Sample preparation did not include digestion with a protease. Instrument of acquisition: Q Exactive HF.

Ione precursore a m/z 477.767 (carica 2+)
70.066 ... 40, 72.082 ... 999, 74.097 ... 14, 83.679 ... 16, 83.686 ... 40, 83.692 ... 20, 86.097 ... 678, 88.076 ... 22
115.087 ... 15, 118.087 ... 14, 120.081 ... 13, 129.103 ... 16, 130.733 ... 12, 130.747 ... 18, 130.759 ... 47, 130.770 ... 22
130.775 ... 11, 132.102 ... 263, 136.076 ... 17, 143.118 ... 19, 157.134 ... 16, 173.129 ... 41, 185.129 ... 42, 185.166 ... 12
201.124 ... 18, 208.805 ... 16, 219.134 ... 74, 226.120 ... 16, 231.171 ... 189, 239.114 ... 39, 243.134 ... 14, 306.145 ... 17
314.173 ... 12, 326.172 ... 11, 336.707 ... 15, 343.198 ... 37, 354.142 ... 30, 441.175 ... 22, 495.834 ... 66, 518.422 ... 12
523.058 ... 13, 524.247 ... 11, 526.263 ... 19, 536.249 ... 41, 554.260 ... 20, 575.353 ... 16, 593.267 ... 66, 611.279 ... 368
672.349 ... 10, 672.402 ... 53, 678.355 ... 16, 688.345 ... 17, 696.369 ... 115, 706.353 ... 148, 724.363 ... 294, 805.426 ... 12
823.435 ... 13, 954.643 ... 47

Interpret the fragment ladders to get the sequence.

At charge 2+, a precursor m/z of 477.767 gives a neutral mass of 953.519 Da.

b ions read from the N-terminal end; the starting point is a proton (1.007):
b2 239.114: +238.107 = a gap that may be H + T (this step gives no order)
b3 354.142: +115.028 = D
b4 441.175: +87.033 = S
b5 554.260: +113.085 = L/I
b6 611.279: +57.019 = G
b7 724.363: +113.084 = L/I
b8 823.435: +99.072 = V
The last b ion falls 113.08 short of MH+ minus water, which corresponds to L/I

Partial sequence: <gap 238.107>DSLGLVL. Leu and Ile weigh the same, so both are written L.

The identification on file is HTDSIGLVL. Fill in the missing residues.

HT accounts for the 238.107 gap (calc. 238.107).
The peptide's calculated mass is 953.518 Da.

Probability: 0.99
Assignments:
imm(V): 72.082
imm(L/I): 86.097
b6: 611.279
b7: 724.363
y1: 132.102
y2: 231.171
b7-H2O: 706.353
a7: 696.369
b6-H2O: 593.267
b5-H2O: 536.249
internal-SI-CO: 173.129
b2: 239.114
b3: 354.142
b4: 441.175
b5: 554.260
a5: 526.263
internal-SI: 201.124
b6++: 306.145
b8: 823.435
b8-H2O: 805.426